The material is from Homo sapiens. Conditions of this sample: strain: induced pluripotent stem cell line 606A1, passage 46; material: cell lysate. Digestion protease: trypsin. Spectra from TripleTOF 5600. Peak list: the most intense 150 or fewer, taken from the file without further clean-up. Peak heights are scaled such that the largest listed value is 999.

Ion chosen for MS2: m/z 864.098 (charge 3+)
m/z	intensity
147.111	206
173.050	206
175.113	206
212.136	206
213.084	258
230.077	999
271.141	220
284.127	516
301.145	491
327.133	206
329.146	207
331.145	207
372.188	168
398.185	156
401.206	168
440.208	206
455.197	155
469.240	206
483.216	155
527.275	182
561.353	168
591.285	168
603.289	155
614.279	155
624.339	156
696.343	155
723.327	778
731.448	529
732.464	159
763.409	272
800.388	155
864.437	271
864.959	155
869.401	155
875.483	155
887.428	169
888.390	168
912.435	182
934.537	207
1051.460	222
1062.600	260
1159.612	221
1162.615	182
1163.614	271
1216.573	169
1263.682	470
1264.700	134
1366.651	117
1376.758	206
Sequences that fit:
1. DGGVPADPDNIYLTTGASDGISTILK (90%)
Modifications: none | Molecular formula: C112H180N28O42 | Monoisotopic mass: 2589.2810 Da | Intensity explained: 30% | Cleavages seen: 9 of 25 | Organism: Homo sapiens | Neutral mass: 2589.272 Da
Fragment annotation:
| m/z | ion |
|---|---|
| 147.11 | y1 |
| 230.08 | b3 |
| 329.15 | b4 |
| 440.21 | PDNI internal |
| 561.35 | y5 |
| 731.45 | y7 |
| 875.48 | y17-NH3^2+ |
| 1051.46 | b11 |
| 1162.62 | y12 |
| 1263.68 | y13 |
| 1376.76 | y14 |